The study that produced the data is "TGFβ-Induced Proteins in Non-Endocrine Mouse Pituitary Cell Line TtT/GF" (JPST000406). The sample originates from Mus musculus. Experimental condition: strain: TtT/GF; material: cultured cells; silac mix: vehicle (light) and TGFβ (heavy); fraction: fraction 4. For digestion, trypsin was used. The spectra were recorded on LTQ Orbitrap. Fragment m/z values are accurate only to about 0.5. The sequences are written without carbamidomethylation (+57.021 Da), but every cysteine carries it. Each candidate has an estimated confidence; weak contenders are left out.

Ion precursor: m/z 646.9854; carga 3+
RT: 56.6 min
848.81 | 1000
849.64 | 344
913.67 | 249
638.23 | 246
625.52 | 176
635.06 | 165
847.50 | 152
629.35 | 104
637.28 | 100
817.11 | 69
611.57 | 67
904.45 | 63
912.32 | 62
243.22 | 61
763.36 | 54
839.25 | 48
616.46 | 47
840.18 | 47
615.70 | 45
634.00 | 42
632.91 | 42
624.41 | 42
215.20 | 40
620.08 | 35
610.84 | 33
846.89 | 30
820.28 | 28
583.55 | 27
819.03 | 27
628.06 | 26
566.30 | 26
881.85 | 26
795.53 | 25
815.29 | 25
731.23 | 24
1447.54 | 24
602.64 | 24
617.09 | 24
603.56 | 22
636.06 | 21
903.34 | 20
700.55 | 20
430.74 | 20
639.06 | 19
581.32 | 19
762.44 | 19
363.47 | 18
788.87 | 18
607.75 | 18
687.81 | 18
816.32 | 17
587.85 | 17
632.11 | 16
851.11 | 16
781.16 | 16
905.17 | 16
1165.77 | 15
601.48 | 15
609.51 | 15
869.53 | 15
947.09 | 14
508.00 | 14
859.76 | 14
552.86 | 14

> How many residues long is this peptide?
Its length is 17 residues.

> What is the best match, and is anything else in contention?
  IEGDM[+15.9949]IVCAAYAHELPK[+6.0201]	confident, 99%

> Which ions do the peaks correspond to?
629.35 [y5]; 583.55 [y10 2+]; 632.91 [y11 2+]; 820.28 [y14 2+]; 848.81 [y15 2+]; 913.67 [y16 2+]; 243.22 [b2]; 1447.54 [b13]; 904.45 [y16-H2O 2+]; 215.20 [a2]